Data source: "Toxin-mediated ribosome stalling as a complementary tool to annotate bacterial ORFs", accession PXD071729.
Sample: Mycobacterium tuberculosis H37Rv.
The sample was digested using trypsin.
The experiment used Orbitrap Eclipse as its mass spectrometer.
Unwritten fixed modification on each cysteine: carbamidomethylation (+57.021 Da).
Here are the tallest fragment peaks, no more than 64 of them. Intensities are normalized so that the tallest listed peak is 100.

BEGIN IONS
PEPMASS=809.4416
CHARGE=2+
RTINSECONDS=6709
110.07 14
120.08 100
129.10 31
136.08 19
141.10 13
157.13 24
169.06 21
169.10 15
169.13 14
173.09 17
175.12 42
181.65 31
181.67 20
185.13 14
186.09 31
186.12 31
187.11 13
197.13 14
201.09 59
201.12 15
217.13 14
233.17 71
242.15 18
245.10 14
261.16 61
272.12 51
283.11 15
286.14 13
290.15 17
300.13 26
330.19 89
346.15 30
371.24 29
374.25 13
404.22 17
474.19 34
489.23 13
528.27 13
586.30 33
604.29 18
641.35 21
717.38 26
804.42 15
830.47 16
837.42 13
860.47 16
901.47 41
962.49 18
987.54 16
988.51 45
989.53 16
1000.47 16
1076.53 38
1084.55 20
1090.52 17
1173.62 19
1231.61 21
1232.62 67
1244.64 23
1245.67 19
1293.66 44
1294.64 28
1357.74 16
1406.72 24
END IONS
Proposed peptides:
- LFIADDLLLAEAEGK [99%]
Calculated mass: 1616.8661 Da | Intensity explained: 26% | Backbone bonds with an ion: 7 of 14 | From protein: Putative lipoprotein LppW (lppW, P9WK67) | Residues: 122-136 | Measured neutral mass: 1616.869 Da | Order not shown by the fragments: L1-F2, D5-L7, A10-E11, A12-K15
Annotated peaks: 120.08 Imm-F, 233.17 a2, 261.16 b2, 186.12 y2-H2O, 129.10 y1-H2O, 717.38 y7, 1244.64 y12, 1173.62 y11, 604.29 y6, 404.22 y4, 830.47 y8, 1357.74 y13, 187.11 y2-NH3, 374.25 b3
Further peaks fit a co-eluting peptide: AEAIGVNFIDTYFR [z=2] - 175.12 y1, 201.09 b2, 272.12 b3, 586.30 y4, 1231.61 y10, 1294.64 b12